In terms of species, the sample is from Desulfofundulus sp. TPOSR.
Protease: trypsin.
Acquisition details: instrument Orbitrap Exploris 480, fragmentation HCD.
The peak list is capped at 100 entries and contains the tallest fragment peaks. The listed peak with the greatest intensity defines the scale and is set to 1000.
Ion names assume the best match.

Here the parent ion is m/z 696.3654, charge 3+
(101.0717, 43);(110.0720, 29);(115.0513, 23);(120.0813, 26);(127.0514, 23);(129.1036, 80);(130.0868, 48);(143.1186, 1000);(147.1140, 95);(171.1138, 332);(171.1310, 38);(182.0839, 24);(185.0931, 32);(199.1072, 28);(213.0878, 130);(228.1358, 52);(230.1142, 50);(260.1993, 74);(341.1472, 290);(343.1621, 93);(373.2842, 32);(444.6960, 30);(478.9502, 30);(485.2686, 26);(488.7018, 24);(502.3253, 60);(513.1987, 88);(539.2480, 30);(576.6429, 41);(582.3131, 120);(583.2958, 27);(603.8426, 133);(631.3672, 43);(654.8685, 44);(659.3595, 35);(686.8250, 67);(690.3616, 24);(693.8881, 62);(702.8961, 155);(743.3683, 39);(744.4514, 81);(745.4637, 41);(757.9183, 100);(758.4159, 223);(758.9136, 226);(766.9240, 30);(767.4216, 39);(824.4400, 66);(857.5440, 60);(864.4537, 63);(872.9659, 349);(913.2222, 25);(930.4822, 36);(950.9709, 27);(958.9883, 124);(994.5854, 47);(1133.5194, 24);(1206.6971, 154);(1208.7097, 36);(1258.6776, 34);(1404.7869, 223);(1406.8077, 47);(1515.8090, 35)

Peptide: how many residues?
19 residues.

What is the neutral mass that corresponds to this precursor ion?
The value is 2086.074 Da, the product of (m/z − 1.00728) and 3.

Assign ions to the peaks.
y1 +K = 147.1140; y2 +I = 260.1993; y3 +L = 373.2842; y4 +E = 502.3253; y5 +E = 631.3672; y6 +I = 744.4514; y7 +I = 857.5440; y8 +H = 994.5854; y10 +PD = 1206.6971; y10^2+ = 603.8426; y12 +PT = 1404.7869; y12^2+ = 702.8961; y13^2+ +Q = 766.9240; y14^2+ +D = 824.4400; y15^2+ +P = 872.9659; y16^2+ +D = 930.4822; y17^2+ +G = 958.9883; b2 +GI = 171.1138; b3 +G = 228.1358; b4 +D = 343.1621; y1-H2O = 129.1036; y1-NH3 = 130.0868; y12-H2O^2+ = 693.8881; y13-NH3 = 1515.8090; y13-H2O^2+ = 757.9183; y13-NH3^2+ = 758.4159; y15-NH3^2+ = 864.4537; a2 = 143.1186; precursor-H2O^3+ = 690.3616; DP-CO internal = 185.0931; PT internal = 199.1072; DP internal = 213.0878; PDQ internal = 341.1472; PDQPT internal = 539.2480; imm Q = 101.0717; imm H = 110.0720; y13-NH3^2+ isotope = 758.9136; y13^2+ isotope = 767.4216

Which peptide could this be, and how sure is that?
GIGDPDQPTPDHIIEELIK
Conf.: very strong